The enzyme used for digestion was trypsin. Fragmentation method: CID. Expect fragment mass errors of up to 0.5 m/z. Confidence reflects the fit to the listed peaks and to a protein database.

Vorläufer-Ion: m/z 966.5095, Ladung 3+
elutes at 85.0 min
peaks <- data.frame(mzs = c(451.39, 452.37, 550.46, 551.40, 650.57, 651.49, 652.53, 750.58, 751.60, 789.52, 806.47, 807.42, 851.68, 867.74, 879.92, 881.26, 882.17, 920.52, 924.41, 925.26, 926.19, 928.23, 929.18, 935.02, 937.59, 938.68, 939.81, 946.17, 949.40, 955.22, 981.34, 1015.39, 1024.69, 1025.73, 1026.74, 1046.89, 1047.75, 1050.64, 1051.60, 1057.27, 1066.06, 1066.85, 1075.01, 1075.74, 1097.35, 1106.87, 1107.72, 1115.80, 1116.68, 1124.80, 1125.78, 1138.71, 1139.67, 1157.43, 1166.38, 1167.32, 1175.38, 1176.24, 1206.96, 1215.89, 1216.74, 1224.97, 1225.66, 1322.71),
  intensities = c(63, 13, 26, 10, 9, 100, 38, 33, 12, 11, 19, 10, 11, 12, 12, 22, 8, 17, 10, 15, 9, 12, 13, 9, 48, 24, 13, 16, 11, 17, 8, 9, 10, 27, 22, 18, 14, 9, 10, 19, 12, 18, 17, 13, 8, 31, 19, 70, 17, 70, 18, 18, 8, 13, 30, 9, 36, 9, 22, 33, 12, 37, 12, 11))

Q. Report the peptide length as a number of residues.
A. Residue count: 24.

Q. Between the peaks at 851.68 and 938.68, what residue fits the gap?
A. Gap 87.00: serine (S), residue mass 87.03.

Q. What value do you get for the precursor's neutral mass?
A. By the relation M = (m/z − 1.00728) × 3, M is 2896.507 Da.

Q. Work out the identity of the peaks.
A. 451.39 y1, 550.46 y2, 551.40 y2 isotope, 651.49 y3, 652.53 y3 isotope, 750.58 y4, 751.60 y4 isotope, 806.47 b7, 807.42 b7 isotope, 851.68 y5, 881.26 y14^2, 938.68 y6, 939.81 y6 isotope, 1025.73 y7, 1026.74 y7 isotope, 1046.89 y17^2, 1050.64 b9, 1124.80 y18^2, 1138.71 y8, 1139.67 y8 isotope

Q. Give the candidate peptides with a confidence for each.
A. FDGSENRPFSPSPLNNISSTVTVK[TMTpro] (prob. 0.99)

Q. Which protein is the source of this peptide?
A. Telomere-associated protein RIF1 (RIF1, Q5UIP0), residues 1227 to 1250.

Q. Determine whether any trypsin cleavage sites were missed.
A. No, none.